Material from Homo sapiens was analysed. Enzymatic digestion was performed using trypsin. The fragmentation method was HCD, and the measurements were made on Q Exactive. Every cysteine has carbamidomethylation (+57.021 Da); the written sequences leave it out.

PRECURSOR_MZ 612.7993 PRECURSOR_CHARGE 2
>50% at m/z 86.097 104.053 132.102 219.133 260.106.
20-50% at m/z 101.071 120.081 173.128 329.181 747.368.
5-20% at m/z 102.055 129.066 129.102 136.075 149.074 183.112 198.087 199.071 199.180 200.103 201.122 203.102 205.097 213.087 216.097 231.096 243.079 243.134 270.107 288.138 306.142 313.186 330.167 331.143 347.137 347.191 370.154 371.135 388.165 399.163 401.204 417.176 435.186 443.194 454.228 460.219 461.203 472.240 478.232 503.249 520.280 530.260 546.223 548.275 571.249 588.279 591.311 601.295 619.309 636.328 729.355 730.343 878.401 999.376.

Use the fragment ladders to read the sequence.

Precursor (2+) at m/z 612.7993: neutral mass 1223.584 Da.

The y series goes from the C-terminus, and its starting value is water plus a proton (19.018):
y1 132.102: +113.084 = L/I
y2 219.133: +87.031 = S
y3 347.191: +128.058 = Q
y4 478.232: +131.041 = M
The last y ion falls 746.36 short of MH+, which corresponds to an unassigned stretch

The b series is read from the N-terminus and starts from a proton (1.007):
b2 205.097: +204.090 = perhaps F + G (order unknown)
b3 306.142: +101.045 = T
b4 435.186: +129.044 = E
b5 548.275: +113.089 = L/I
b6 619.309: +71.034 = A
b7 747.368: +128.059 = Q
b8 878.401: +131.033 = M
The gap from the last b ion to the whole peptide (MH+, less water) is 328.18, which corresponds to an unassigned stretch

Reading, N- to C-terminus: [204.090]TELAQMQSL (unresolved stretches are given as masses). L stands for leucine or isoleucine, which have the same mass.

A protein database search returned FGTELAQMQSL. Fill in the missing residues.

FG weighs 204.090, for the gap of 204.090.
The whole peptide comes to 1223.586 Da, against 1223.584 measured.

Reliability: 99%
Fragment annotation: Imm-L/I (86.097) | Imm-Q (101.071) | Imm-E (102.055) | Imm-M (104.053) | Imm-F (120.081) | y1 (132.102) | internal-QS-H2O (198.087) | internal-AQ (200.103) | y2-H2O (201.122) | internal-TE-CO (203.102) | b2 (205.097) | internal-TE-H2O (213.087) | internal-QS (216.097) | y2 (219.133) | internal-TE (231.096) | internal-EL (243.134) | internal-QM (260.106) | b3-H2O (288.138) | b3 (306.142) | internal-LAQ (313.186) | y3-H2O (329.181) | y3-NH3 (330.167) | internal-AQM (331.143) | internal-MQS (347.137) | y3 (347.191) | internal-QMQ (388.165) | internal-GTEL (401.204) | b4-H2O (417.176) | b4 (435.186) | y4-H2O (460.219) | y4-NH3 (461.203) | y4 (478.232) | b5-H2O (530.260) | b5 (548.275) | y5-H2O (588.279) | a6 (591.311) | b6-H2O (601.295) | b6 (619.309) | b7-H2O (729.355) | b7-NH3 (730.343) | b7 (747.368) | b8 (878.401)